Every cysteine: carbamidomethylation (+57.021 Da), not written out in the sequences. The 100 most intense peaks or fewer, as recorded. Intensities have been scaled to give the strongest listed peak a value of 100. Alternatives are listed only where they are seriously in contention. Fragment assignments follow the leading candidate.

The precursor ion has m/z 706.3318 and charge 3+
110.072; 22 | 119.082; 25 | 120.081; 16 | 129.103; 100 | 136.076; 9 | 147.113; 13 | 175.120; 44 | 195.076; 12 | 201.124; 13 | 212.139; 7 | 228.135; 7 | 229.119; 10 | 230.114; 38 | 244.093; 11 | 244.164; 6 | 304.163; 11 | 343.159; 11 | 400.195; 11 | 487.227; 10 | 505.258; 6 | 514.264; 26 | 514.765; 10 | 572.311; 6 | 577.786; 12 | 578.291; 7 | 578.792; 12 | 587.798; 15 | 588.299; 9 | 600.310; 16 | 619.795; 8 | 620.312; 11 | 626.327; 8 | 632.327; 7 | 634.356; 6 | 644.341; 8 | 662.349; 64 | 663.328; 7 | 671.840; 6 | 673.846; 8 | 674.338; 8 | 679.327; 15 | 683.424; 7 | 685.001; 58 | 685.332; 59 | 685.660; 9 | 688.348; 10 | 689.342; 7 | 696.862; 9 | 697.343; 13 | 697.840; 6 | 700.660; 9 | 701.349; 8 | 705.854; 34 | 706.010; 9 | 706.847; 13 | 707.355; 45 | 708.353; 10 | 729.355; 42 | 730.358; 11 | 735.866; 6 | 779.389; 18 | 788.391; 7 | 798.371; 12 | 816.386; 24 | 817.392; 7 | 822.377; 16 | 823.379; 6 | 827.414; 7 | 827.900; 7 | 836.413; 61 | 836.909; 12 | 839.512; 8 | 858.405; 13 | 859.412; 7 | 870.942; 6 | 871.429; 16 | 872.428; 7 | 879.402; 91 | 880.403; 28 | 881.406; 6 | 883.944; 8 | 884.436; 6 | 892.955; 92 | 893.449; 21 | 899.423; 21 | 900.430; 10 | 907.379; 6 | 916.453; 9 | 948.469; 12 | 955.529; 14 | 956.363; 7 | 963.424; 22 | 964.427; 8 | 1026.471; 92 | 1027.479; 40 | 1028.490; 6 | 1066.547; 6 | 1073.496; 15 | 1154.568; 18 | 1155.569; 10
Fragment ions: immonium F at 120.081 | y1 at 175.120 | b3 at 400.195 | b4 at 487.227 | y10^2+ at 577.786 | y10^2+ isotope at 578.291 | b5 at 600.310 | b10^2+ at 619.795 | prec-64^3+ at 685.001 | prec-64^3+ isotope at 685.332 | y6-18 at 689.342 | prec-17^3+ at 700.660 | b6 at 729.355 | b6 isotope at 730.358 | a7 at 788.391 | b7-18 at 798.371 | b7 at 816.386 | b7 isotope at 817.392 | y7 at 822.377 | y7 isotope at 823.379 | y8 at 879.402 | y8 isotope at 880.403 | y8 2nd isotope at 881.406 | b8-64 at 899.423 | b8-64 isotope at 900.430 | b8 at 963.424 | b8 isotope at 964.427 | y9 at 1026.471 | y9 isotope at 1027.479 | y9 2nd isotope at 1028.490 | y10 at 1154.568 | y10 isotope at 1155.569
Candidate: RQDSLESM[+15.9949]KFGDSNTVMR, 99%
Modified residues: oxidation on M8
Explained intensity: 41%
Bond coverage: 10 of 17
From protein: Desmoplakin (DSP, P15924)
Location: 908-925
Species: Homo sapiens
Observed mass: 2115.974 Da

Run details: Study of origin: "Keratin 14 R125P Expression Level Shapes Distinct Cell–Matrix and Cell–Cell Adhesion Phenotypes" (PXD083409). The analysed material came from Homo sapiens. Experimental condition: material: integrin adhesion complexes from keratinocytes; time: 72 h culture; extract: DTBP-crosslinked integrin adhesion complex isolation, in-gel trypsin digestion. Digest: trypsin. Spectrometer: Q Exactive HF.